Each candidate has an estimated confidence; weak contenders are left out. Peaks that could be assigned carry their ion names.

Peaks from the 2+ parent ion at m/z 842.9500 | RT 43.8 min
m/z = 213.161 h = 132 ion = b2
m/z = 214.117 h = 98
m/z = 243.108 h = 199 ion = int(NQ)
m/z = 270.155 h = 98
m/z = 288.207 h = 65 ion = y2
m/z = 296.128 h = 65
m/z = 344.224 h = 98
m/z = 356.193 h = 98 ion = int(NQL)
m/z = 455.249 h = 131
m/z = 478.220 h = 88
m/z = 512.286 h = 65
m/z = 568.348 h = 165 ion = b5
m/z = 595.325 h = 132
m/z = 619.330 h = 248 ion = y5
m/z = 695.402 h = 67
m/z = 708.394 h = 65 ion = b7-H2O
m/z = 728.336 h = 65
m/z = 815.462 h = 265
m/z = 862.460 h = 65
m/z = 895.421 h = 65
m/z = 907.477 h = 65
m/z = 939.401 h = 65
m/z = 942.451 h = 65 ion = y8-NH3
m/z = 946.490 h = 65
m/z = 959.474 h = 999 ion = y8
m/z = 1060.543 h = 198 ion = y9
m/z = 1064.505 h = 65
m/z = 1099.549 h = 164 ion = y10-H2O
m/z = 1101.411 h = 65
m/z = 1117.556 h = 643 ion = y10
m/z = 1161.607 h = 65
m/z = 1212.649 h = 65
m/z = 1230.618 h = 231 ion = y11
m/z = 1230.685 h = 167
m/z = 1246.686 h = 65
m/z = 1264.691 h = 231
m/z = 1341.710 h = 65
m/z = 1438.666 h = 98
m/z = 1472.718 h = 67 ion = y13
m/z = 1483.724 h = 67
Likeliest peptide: IVNQLGTPQDTTELR
Confidence: firm
Order not shown by the fragments: I1-V2, N3-Q4, P8-D10, T11-E13, L14-R15

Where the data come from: Biological source: Oncorhynchus mykiss. Experimental condition: material: posterior intestinal mucosa; treatment: Yersinia ruckeri biotype 2 (A7959-11) bath exposure; time: 3 days post exposure; extract: FASP tryptic digest. Cleaved with trypsin. What were the spectra measured on? TripleTOF 5600.